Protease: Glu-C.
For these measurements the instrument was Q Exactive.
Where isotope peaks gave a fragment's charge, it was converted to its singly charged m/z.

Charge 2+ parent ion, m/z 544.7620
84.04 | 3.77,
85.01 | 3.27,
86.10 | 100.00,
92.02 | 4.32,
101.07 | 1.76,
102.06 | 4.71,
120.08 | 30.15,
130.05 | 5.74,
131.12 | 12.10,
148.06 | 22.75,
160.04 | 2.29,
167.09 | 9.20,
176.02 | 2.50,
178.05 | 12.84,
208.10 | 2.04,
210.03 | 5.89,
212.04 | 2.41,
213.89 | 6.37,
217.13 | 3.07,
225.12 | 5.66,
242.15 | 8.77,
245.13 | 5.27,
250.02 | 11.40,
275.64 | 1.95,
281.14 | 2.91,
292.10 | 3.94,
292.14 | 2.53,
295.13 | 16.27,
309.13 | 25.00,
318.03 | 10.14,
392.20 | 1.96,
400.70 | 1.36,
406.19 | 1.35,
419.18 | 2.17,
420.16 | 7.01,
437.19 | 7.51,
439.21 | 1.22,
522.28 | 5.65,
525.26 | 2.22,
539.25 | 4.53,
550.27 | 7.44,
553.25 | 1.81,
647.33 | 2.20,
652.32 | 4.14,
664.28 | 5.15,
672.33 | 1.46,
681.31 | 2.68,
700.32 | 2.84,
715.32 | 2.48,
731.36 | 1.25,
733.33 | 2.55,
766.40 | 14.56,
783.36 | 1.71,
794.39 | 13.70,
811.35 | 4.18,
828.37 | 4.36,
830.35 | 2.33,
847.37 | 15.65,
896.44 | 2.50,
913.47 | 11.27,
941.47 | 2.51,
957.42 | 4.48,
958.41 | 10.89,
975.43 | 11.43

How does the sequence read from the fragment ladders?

Precursor m/z 544.7620, charge 2+, neutral mass 1087.509 Da.

From the C-terminus, the y series, with water plus one proton (19.018) as its origin:
y1 148.06: +129.04 = E
y2 295.13: +147.07 = F
y4 539.25: +244.12 = tentatively F + P, or L/I + M, order unknown
y5 733.33: +194.08 = H(+57.02)
y6 847.37: +114.04 = N
y7 975.43: +128.06 = Q
From the last y ion up to MH+: 113.09 = L/I

b ladder (N-terminus first), start = proton (1.007):
b2 242.15: +241.14 = tentatively L/I + Q, order unknown
b(n) 550.27: +308.12 = a stretch that the mass alone does not identify
b(n) 647.33: +97.06 = P
b(n) 794.39: +147.06 = F
b(n) 941.47: +147.08 = F
End of the b ladder to MH+ - H2O: 129.04 = E

The peptide that matches is IQNH(cam)PFFE, with a calculated mass of 1087.509 Da. Caveat: nothing in these steps tells L from I.

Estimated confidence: 0.90
Fragment annotation: immonium L/I 86.10, immonium F 120.08, NH(cam) internal 309.13, y1 148.06, y2 295.13, y6 847.37, a6 766.40, b6 794.39, y7 975.43, a7 913.47, y7-NH3 958.41, b2 242.15, QNH(cam) internal 437.19, b4 550.27, y1-H2O 130.05, b2-NH3 225.12, a4 522.28, PF internal 245.13, immonium E 102.06, y4 539.25, y7-H2O 957.42, immonium E-H2O 84.04, PF-CO internal 217.13, NH(cam)-CO internal 281.14, y5 733.33, H(cam)P internal 292.14, b7 941.47, y5-H2O 715.32, y6-NH3 830.35, b5 647.33, PFF internal 392.20, b4++ 275.64, NH(cam)PF internal 553.25, immonium Q 101.07, NH(cam)P internal 406.19, H(cam)PF internal 439.21